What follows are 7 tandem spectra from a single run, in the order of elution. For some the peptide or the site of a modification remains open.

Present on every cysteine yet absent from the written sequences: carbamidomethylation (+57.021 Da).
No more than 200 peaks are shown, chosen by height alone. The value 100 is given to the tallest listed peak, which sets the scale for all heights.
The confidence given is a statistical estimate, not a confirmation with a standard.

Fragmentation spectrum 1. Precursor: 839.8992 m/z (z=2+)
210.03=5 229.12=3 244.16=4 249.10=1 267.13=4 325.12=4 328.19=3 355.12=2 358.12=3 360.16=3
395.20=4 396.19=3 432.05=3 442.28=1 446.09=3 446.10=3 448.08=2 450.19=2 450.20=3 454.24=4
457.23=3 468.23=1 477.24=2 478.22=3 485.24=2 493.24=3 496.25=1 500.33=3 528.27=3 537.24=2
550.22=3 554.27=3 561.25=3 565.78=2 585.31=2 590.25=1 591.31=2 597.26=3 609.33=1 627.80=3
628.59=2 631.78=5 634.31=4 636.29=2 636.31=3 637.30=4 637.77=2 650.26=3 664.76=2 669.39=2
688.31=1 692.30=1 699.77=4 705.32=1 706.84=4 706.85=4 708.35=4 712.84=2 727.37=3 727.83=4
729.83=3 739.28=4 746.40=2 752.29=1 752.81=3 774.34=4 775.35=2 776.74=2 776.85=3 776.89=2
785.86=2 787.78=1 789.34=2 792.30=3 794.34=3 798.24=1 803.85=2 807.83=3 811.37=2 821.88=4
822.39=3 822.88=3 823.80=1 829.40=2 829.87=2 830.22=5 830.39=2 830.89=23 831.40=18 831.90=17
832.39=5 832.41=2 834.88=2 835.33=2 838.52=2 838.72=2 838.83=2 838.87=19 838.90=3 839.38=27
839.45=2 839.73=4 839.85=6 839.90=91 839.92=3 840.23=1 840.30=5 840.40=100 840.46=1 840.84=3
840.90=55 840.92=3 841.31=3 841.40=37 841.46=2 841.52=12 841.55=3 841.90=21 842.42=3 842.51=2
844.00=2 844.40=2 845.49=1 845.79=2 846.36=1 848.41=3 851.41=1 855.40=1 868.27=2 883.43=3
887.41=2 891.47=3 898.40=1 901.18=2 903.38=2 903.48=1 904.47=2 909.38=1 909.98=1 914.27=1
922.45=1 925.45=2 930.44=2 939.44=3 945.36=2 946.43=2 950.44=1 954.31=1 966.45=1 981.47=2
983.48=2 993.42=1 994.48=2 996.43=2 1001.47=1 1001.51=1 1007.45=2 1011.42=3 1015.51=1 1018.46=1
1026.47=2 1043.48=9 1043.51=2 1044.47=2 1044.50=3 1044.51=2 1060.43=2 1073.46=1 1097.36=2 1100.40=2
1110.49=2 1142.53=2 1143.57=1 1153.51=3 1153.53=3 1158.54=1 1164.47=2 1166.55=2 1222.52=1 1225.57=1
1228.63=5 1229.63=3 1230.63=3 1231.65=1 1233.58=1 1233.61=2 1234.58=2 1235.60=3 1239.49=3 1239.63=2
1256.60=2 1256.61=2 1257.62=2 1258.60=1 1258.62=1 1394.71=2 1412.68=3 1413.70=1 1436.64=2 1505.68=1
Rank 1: EHGVGGVSQCPEPGLR
Certainty: fairly high
Other possibilities: nothing close
Fragment annotation: 442.28 (y4); 1043.48 (y9); 1142.53 (y10); 1256.60 (y12); 1412.68 (y14); 706.85 (y14(2+)); 537.24 (b6); 636.31 (b7); 1011.42 (b10); 328.19 (y3-17); 811.37 (y7-17); 939.44 (y8-17); 1026.47 (y9-17); 249.10 (b2-18); 705.32 (b8-18); 993.42 (b10-18); 830.89 (parent-18(2+)); 839.90 (parent(2+)); 831.40 (parent-18(2+) iso1); 831.90 (parent-18(2+) iso2); 832.39 (parent-18(2+) iso3)

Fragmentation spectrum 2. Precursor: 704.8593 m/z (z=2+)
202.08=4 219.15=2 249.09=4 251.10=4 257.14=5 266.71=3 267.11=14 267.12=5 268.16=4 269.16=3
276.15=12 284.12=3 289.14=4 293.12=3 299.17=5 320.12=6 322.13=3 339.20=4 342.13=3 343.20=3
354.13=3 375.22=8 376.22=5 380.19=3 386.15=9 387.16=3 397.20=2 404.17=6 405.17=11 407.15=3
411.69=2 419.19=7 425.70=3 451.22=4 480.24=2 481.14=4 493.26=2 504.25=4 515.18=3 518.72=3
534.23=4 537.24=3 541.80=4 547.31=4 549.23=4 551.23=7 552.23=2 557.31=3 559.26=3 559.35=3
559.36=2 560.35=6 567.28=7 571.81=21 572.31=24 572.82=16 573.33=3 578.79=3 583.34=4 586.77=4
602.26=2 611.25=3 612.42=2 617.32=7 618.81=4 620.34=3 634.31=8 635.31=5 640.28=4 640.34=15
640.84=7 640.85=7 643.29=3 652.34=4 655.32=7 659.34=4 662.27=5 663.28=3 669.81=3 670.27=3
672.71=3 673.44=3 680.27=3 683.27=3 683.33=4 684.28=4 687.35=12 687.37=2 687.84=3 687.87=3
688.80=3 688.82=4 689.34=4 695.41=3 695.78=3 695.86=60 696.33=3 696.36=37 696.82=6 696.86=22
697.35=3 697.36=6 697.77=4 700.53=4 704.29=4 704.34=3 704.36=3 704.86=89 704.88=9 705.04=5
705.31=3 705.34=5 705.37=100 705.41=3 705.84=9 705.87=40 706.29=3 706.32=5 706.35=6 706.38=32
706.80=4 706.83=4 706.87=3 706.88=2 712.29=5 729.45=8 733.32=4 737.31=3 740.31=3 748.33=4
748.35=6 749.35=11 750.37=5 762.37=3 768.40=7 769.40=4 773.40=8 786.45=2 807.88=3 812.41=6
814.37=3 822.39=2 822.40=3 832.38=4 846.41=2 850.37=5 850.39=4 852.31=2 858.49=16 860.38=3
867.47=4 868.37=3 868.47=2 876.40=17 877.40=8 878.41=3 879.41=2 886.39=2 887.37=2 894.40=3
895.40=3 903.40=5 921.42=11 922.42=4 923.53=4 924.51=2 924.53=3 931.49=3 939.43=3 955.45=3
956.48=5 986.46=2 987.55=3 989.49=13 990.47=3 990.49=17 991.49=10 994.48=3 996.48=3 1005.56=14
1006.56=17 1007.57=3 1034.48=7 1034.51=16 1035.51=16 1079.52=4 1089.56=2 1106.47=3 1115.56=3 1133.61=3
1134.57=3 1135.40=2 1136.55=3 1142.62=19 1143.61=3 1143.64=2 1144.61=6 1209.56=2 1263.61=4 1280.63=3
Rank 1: EHHFEGIALVEK
Certainty: high
Other possibilities: nothing close
Fragment annotation: 276.15 (y2); 375.22 (y3); 559.35 (y5); 729.45 (y7); 858.49 (y8); 1005.56 (y9); 1142.62 (y10); 571.81 (y10(2+)); 640.34 (y11(2+)); 267.11 (b2); 404.17 (b3); 551.23 (b4); 680.27 (b5); 737.31 (b6); 850.39 (b7); 425.70 (b7(2+)); 921.42 (b8); 1034.51 (b9); 567.28 (b10(2+)); 987.55 (y9-18); 249.09 (b2-18); 386.15 (b3-18); 662.27 (b5-18); 832.38 (b7-18); 903.40 (b8-18); 1115.56 (b10-18); 822.39 (a7); 695.86 (parent-18(2+)); 704.86 (parent(2+)); 387.16 (b3-18 iso1); 572.31 (y10(2+) iso1); 572.82 (y10(2+) iso2); 640.84 (y11(2+) iso1); 696.36 (parent-18(2+) iso1); 696.86 (parent-18(2+) iso2); 697.36 (parent-18(2+) iso3); 922.42 (b8 iso1); 1006.56 (y9 iso1); 1035.51 (b9 iso1); 1143.61 (y10 iso1)

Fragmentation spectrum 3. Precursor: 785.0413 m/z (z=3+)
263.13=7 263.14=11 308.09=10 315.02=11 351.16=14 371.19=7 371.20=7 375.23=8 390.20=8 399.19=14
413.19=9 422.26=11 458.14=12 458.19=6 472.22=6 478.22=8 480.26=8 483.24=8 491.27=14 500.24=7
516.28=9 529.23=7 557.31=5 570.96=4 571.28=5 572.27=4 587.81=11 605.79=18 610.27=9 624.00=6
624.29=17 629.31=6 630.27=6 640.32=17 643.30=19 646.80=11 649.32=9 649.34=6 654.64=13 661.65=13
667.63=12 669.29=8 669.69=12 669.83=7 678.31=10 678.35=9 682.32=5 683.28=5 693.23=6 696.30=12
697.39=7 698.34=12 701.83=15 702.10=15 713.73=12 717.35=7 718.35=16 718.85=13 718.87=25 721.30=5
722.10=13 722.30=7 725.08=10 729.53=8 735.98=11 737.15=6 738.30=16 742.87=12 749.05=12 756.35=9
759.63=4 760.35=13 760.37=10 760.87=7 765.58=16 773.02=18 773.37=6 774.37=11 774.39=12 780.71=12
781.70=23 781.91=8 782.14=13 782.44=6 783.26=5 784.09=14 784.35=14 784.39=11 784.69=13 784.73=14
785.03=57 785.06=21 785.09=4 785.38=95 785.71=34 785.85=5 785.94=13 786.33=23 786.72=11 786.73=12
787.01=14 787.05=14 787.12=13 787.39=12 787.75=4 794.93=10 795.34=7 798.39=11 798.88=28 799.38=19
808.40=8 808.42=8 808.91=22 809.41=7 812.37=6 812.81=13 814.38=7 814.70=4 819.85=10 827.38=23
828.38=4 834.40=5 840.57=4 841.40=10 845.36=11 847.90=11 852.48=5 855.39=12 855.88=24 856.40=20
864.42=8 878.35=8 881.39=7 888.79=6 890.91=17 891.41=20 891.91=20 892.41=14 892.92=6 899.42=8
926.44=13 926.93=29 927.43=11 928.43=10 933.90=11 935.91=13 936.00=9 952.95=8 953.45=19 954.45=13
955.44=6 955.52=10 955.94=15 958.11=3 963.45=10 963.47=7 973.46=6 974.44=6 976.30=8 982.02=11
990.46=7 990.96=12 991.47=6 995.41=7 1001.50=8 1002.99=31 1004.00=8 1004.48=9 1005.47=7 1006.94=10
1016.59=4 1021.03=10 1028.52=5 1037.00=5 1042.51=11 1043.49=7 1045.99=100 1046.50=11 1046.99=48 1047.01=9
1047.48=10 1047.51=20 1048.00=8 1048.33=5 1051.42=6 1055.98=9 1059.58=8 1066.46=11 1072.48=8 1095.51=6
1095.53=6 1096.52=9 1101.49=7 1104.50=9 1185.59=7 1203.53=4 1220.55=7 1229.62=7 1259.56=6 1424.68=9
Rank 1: YVSVCEGPLKEQEWNTTNAK
Certainty: low
Other possibilities: nothing close
Fragment annotation: 834.40 (y7); 963.45 (y8); 1220.55 (y10); 808.40 (y14(2+)); 952.95 (y16(2+)); 1045.99 (y18(2+)); 1095.51 (y19(2+)); 263.14 (b2); 738.30 (b6); 795.34 (b7); 760.35 (b13(2+)); 516.28 (y5-18); 1203.53 (y10-17); 864.42 (y15-17(2+)); 1037.00 (y18-18(2+))

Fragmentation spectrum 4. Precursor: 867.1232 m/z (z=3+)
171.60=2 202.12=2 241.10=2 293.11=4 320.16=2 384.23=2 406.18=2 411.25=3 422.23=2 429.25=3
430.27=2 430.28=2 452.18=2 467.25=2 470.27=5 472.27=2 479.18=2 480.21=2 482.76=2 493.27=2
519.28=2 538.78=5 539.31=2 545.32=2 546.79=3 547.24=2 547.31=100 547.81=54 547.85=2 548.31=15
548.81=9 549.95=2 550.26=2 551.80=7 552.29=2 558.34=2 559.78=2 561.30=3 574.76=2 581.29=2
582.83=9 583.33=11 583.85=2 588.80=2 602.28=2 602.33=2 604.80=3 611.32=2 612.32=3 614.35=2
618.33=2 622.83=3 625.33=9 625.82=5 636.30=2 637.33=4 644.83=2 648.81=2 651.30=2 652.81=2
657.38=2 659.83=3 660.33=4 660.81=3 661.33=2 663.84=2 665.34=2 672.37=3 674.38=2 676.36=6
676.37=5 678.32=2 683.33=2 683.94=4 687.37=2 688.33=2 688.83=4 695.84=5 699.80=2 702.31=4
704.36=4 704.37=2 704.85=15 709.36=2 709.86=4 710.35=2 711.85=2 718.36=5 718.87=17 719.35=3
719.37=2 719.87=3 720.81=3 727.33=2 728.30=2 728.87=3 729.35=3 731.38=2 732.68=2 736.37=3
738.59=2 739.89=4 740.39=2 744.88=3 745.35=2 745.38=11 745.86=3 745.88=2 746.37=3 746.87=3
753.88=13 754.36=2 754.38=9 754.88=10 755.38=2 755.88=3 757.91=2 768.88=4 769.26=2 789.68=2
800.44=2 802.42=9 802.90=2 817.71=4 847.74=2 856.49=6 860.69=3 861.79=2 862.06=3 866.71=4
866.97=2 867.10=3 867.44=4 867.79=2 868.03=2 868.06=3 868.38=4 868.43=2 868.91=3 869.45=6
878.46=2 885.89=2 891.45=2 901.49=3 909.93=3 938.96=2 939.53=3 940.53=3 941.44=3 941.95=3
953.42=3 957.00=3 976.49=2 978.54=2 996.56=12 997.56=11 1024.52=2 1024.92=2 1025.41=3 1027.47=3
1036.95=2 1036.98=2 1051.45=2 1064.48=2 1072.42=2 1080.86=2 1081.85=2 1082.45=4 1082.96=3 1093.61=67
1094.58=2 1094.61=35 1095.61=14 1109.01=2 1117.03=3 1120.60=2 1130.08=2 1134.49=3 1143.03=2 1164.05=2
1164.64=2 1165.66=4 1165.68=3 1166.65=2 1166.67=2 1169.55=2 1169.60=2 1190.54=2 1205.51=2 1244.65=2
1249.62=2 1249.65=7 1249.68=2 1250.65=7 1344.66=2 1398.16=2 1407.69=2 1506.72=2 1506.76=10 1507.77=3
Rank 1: KNVSINTVTYEWAPPVQNQALAR
Certainty: fairly high
Other possibilities: nothing close
Fragment annotation: 430.28 (y4); 558.34 (y5); 672.37 (y6); 800.44 (y7); 996.56 (y9); 1093.61 (y10); 547.31 (y10(2+)); 1164.64 (y11); 582.83 (y11(2+)); 429.25 (b4); 856.49 (b8); 1120.60 (b10); 1249.65 (b11); 625.33 (b11(2+)); 718.36 (b12(2+)); 1506.76 (b13); 753.88 (b13(2+)); 802.42 (b14(2+)); 731.38 (y13-18(2+)); 939.53 (b9-18); 470.27 (b9-18(2+)); 551.80 (b10-18(2+)); 709.36 (b12-18(2+)); 709.86 (b12-17(2+)); 744.88 (b13-18(2+)); 745.38 (b13-17(2+)); 293.11 (internal YE); 547.81 (y10(2+) iso1); 548.31 (y10(2+) iso2); 548.81 (y10(2+) iso3); 552.29 (b10-18(2+) iso1); 583.33 (y11(2+) iso1); 745.88 (b13-17(2+) iso1); 754.38 (b13(2+) iso1); 754.88 (b13(2+) iso2); 755.38 (b13(2+) iso3); 940.53 (b9-18 iso1); 997.56 (y9 iso1); 1094.61 (y10 iso1); 1095.61 (y10 iso2); 1250.65 (b11 iso1); 1507.77 (b13 iso1)

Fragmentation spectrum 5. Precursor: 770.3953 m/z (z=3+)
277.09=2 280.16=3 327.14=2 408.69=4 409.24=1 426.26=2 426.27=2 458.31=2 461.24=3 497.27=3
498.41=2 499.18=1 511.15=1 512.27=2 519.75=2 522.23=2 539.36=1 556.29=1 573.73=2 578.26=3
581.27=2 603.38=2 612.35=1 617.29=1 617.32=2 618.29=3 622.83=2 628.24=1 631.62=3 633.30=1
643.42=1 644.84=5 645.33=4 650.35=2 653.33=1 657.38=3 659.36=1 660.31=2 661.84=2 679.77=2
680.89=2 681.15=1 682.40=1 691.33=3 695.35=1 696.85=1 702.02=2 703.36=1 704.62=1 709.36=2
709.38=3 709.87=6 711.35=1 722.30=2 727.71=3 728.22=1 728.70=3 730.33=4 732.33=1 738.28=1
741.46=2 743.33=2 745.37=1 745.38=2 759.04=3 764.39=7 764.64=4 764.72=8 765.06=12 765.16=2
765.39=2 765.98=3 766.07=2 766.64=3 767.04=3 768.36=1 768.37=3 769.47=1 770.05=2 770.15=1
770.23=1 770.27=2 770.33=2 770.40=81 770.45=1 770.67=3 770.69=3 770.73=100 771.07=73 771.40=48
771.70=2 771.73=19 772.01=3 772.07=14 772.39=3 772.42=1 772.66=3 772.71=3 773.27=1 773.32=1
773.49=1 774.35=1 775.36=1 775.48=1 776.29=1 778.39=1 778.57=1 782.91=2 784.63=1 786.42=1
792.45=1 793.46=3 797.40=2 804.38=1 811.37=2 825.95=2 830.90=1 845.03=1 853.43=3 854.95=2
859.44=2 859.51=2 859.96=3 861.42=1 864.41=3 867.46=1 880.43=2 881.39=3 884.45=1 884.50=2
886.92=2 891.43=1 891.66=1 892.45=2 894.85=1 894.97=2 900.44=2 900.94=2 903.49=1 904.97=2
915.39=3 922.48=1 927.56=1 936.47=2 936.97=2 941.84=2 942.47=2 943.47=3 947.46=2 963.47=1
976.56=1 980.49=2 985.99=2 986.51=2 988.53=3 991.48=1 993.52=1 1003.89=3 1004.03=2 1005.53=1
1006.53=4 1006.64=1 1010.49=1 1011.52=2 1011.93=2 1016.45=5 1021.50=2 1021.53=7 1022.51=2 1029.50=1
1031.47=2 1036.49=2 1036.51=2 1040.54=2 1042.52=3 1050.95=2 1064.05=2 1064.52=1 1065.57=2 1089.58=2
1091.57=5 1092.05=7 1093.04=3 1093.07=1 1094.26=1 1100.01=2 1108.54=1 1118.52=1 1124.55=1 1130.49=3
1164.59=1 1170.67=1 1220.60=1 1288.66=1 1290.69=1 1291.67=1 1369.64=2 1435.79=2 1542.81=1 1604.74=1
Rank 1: KPSLLGGACHPWLFIEEAAGR
Certainty: fairly high
Other possibilities: nothing close
Fragment annotation: 745.38 (y7); 892.45 (y8); 1005.53 (y9); 1288.66 (y11); 644.84 (y11(2+)); 942.47 (y17(2+)); 1042.52 (y19(2+)); 695.35 (y19(3+)); 727.71 (y20(3+)); 426.27 (b4); 539.36 (b5); 1021.53 (b10); 709.38 (b13(2+)); 782.91 (b14(2+)); 1004.03 (b18(2+)); 988.53 (y9-17); 409.24 (b4-17); 867.46 (b9-17); 894.97 (b16-18(2+)); 764.39 (parent-18(3+)); 764.72 (parent-18(3+) iso1); 765.06 (parent-18(3+) iso2); 765.39 (parent-18(3+) iso3)

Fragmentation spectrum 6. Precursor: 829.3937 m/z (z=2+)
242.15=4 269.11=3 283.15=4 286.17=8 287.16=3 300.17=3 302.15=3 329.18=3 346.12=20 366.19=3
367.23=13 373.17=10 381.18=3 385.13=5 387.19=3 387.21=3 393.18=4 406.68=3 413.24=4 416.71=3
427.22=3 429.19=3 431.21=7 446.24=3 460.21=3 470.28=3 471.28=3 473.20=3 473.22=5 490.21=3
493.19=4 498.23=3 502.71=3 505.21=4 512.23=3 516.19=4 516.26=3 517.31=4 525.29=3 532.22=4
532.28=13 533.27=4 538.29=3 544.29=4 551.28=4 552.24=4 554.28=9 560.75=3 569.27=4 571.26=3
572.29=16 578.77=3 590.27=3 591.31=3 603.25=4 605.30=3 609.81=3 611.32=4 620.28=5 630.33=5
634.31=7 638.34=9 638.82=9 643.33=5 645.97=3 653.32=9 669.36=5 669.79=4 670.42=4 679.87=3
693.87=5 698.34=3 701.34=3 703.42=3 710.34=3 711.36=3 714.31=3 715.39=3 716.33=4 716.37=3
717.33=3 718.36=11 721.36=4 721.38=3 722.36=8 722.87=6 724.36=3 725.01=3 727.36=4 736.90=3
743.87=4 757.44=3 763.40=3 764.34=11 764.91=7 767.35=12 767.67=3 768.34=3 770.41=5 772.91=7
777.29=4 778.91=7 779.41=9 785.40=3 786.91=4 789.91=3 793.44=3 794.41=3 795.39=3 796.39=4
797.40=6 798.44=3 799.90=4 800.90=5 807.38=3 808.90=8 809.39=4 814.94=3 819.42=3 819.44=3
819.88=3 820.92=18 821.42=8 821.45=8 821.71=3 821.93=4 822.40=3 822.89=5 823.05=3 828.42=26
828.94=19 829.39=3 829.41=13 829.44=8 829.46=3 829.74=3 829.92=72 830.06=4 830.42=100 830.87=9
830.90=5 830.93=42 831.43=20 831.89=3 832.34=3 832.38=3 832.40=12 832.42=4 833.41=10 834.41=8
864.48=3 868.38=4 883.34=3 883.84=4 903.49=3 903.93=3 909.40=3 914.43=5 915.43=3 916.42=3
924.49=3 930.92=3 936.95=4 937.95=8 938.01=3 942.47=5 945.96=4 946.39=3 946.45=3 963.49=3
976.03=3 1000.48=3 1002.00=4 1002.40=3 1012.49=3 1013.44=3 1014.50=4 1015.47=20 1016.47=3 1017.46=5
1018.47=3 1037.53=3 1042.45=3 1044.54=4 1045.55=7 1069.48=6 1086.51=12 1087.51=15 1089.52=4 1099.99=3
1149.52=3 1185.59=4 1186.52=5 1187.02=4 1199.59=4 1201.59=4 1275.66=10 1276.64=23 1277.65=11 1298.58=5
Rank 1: TEDLLATFSEFQEK
Certainty: high
Other possibilities: nothing close
Fragment annotation: 551.28 (y4); 767.35 (y6); 914.43 (y7); 1015.47 (y8); 1086.51 (y9); 1199.59 (y10); 346.12 (b3); 572.29 (b5); 643.33 (b6); 387.19 (y3-17); 533.27 (y4-18); 1069.48 (y9-17); 554.28 (b5-18); 1089.52 (b10-18); 915.43 (y7 iso1); 1016.47 (y8 iso1); 1087.51 (y9 iso1)

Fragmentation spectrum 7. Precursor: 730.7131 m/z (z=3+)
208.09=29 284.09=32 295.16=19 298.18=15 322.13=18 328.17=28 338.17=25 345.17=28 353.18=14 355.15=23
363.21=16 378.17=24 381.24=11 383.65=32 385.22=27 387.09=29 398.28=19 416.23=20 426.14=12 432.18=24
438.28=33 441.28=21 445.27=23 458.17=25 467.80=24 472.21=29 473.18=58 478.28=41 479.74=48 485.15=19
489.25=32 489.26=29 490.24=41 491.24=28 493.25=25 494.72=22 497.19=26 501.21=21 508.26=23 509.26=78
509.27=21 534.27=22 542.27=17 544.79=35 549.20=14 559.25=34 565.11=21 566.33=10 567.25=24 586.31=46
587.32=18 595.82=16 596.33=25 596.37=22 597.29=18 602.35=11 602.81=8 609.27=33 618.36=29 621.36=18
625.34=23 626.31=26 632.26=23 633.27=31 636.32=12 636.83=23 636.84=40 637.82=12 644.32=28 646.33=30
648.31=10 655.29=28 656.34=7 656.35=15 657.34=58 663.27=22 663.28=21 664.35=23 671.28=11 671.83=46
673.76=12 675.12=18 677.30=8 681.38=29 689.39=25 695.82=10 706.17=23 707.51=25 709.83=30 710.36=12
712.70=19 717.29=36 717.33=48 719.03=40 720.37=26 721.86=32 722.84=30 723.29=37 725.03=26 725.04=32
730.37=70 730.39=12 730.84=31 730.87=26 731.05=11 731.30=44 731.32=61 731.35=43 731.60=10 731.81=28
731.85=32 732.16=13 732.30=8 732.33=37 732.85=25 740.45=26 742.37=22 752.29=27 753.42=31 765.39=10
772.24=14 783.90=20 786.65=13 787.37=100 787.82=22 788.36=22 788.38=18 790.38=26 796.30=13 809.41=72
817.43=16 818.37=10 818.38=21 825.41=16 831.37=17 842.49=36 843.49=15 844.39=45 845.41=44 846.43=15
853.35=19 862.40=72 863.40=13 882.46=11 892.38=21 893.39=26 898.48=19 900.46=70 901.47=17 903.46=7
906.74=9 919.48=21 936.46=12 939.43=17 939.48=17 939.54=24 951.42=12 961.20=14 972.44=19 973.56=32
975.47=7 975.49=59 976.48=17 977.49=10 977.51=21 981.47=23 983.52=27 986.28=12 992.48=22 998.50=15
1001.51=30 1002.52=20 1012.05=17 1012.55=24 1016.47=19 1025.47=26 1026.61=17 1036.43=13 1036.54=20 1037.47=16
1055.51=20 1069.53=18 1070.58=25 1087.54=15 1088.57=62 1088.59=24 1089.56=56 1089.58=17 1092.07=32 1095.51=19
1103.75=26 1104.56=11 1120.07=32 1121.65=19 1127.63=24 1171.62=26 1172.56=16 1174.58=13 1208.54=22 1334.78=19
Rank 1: [Gln->pyro-Glu]-QLGAHSPSTLLTTLMFFNTK
Certainty: fairly high
Other possibilities: nothing close
Fragment annotation: 509.26 (y4); 656.34 (y5); 787.37 (y6); 900.46 (y7); 1001.51 (y8); 919.48 (y16(2+)); 983.52 (y18(2+)); 353.18 (b4); 490.24 (b5); 862.40 (b9); 975.49 (b10); 1088.57 (b11); 544.79 (b11(2+)); 345.17 (y3-17); 882.46 (y7-18); 656.35 (y11-17(2+)); 208.09 (b2-17); 844.39 (b9-18); 479.74 (b10-17(2+)); 1070.58 (b11-18); 1171.62 (b12-18); 586.31 (b12-18(2+)); 636.83 (b13-18(2+)); 725.04 (parent-17(3+)); 491.24 (b5 iso1); 788.38 (y6 iso1); 1089.58 (b11 iso1)

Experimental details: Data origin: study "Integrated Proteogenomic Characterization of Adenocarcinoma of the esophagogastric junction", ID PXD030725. The sample derives from Homo sapiens. The sample: material: esophagogastric junction tissue. Digestion was done with trypsin. The instrument was autoflex.